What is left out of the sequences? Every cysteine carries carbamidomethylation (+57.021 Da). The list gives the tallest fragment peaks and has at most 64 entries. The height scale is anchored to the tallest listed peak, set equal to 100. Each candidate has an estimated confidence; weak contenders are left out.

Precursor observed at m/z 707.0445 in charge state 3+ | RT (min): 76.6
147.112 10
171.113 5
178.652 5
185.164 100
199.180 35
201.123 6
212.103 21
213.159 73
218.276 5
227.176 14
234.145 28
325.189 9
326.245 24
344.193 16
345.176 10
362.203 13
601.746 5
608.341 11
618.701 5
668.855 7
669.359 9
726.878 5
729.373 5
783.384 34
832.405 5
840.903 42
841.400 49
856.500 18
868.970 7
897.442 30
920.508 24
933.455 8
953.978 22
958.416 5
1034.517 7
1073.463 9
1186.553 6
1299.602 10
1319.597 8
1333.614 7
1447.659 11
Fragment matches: {"y1": 147.112, "y2": 234.145, "y3": 362.203, "y5": 608.341, "y11 2+": 668.855, "y14 2+": 783.384, "y15 2+": 840.903, "y16 2+": 897.442, "y17 2+": 953.978, "b2": 213.159, "b3": 326.245, "y3-H2O": 344.193, "y3-NH3": 345.176, "a2": 185.164, "internal IL-CO": 199.180, "internal IL": 227.176, "y11 2+ isotope": 669.359, "y15 2+ isotope": 841.400}
Match: VILIDGGDSAWRLDFVQSK [0.99]
PTMs: none
Calculated monoisotopic mass: 2118.1110 Da
Mass error: +0.3 ppm
Matched intensity: 73%
Bonds covered: 9 of 18
Protein match: Alcohol dehydrogenase-like N-terminal domain-containing protein (ASPBRDRAFT_45633, A0A1L9UCB3)
Protein positions: 252-270
Stretches of unproven order: V1-I2, G6-D8, S9-D14, F15-V16

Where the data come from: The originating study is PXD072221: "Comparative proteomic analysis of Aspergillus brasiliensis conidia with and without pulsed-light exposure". In terms of species, the sample is from Aspergillus brasiliensis CBS 101740. Conditions of this sample: strain: CBS 101740; material: conidia; treatment: pulsed light; dose: 1.24 J/cm2. Digestion of the proteins employed trypsin. Acquisition was done on Q Exactive HF.